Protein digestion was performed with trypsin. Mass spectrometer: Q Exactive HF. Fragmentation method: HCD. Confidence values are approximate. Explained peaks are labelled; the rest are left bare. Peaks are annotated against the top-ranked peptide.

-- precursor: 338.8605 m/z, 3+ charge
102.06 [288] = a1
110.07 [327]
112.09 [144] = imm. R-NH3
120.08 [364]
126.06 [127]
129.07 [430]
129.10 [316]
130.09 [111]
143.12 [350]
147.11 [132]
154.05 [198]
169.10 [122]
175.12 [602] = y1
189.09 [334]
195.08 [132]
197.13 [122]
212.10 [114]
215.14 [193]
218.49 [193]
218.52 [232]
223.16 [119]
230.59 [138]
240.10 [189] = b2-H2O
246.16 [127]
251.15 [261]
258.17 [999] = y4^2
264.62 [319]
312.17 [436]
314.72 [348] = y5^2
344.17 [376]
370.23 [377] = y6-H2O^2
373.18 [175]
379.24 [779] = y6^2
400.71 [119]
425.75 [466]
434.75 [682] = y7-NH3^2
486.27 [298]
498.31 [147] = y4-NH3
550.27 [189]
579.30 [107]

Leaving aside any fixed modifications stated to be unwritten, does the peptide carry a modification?
No modifications to list.

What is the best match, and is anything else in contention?
1. EQEIALRR, 0.98

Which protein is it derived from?
GRB10-interacting GYF protein 2 (GIGYF2, Q6Y7W6), residues 799 to 806.

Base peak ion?
m/z 258.17 is y4^2: the last 4 residues (ALRR), charge 2+.

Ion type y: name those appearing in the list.
y1, y4, y5 and y6.

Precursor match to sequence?
Theoretical m/z = 338.8612, thus error = -2.1 ppm.